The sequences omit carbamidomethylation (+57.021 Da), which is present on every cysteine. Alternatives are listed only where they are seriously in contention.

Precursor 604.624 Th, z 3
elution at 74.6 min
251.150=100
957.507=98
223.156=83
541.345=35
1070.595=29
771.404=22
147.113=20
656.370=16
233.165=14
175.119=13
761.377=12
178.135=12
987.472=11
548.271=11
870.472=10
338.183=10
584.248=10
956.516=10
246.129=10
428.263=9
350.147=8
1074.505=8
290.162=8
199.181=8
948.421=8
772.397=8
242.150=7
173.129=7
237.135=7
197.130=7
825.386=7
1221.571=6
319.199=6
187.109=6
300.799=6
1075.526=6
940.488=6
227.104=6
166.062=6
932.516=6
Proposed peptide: GALPDHFSPENVNDTAK
Confidence in the match: 0.90
Formula: C78H118N22O28
Observed mass: 1810.850 Da
Residues whose order the peaks leave open: G1-L3, P4-H6, P9-E10, N11-V12, N13-D14, T15-A16
Ions assigned: y1 = 147.113 | b3 = 242.150 | y3 = 319.199 | y5 = 548.271 | y7 = 761.377 | b8 = 825.386 | y9 = 987.472 | y10 = 1074.505 | y11 = 1221.571

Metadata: Species: Rattus norvegicus. Experimental condition: strain: Sprague-Dawley; material: liver; treatment: none (standard diet alone); dose: 0 mg/kg body weight; medium: standard diet; time: 12 weeks. Protein digestion was performed with trypsin. How were the spectra acquired? On Q Exactive, using HCD.